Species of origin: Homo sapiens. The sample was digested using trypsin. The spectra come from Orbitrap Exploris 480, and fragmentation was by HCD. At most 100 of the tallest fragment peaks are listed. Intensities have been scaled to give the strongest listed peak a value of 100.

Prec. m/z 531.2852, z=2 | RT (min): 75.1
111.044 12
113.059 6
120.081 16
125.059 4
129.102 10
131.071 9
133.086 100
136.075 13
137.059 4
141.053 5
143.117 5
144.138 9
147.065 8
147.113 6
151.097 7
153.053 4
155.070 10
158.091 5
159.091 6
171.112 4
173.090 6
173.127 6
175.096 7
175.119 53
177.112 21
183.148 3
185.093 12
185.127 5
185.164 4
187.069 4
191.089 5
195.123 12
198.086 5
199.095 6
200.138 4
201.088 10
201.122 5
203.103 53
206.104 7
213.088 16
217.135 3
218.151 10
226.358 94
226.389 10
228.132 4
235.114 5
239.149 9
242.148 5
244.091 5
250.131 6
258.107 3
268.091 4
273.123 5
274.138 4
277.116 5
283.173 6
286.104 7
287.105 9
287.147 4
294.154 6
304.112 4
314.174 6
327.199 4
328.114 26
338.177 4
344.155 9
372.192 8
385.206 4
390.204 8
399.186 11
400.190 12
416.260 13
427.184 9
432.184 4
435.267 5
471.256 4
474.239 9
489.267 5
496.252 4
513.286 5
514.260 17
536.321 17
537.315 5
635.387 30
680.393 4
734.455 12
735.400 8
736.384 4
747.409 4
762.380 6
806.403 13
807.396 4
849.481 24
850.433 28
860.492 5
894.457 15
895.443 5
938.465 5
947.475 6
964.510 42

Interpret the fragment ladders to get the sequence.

At charge 2+, a precursor m/z of 531.2852 gives a neutral mass of 1060.556 Da.

y ladder as read from the C-terminus, with water plus a proton (19.018) as the base:
y1 175.119: +156.101 = R
y3 435.267: +260.148 = possibly F + L/I (order not shown)
y4 536.321: +101.054 = T
y5 635.387: +99.066 = V
y6 734.455: +99.068 = V
y7 849.481: +115.026 = D
y8 964.510: +115.029 = D
The last y ion falls 97.05 short of MH+, which corresponds to P

In the b series, reading runs from the N-terminus and begins at a proton (1.007):
b2 213.088: +212.081 = possibly D + P (order not shown)
b3 328.114: +115.026 = D
b4 427.184: +99.070 = V

Combined: PDDVVT[gap 260.148]R. These steps give only the mass of each gap.

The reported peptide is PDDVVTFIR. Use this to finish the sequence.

The gap of 260.148 is FI, calculated 260.152.
The whole peptide comes to 1060.555 Da, against 1060.556 measured.

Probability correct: 99%
Fragment matches: 175.119 = y1, 435.267 = y3, 536.321 = y4, 635.387 = y5, 734.455 = y6, 849.481 = y7, 964.510 = y8, 213.088 = b2, 328.114 = b3, 427.184 = b4, 158.091 = y1-NH3, 947.475 = y8-NH3, 474.239 = y8-NH3++, 185.093 = a2, 399.186 = a4, 120.081 = imm(F)